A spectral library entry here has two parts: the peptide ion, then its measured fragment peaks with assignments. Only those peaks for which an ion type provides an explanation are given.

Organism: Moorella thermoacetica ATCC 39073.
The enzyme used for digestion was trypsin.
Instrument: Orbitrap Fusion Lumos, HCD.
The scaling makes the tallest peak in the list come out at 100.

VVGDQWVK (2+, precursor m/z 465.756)
129.103 7 y1-H2O
130.087 4 y1-NH3
147.113 8 y1
171.149 83 a2
199.144 17 b2
216.098 3 int DQ-CO
244.093 2 int DQ
246.182 6 y2
258.162 3 int WV-CO
286.157 3 int WV
301.115 10 int GDQ
432.261 18 y3
487.194 13 int GDQW
542.311 5 y4-H2O
543.293 8 y4-NH3
560.320 22 y4
675.347 8 y5
714.359 3 y6-H2O
732.368 100 y6
831.437 26 y7
Match confidence: very strong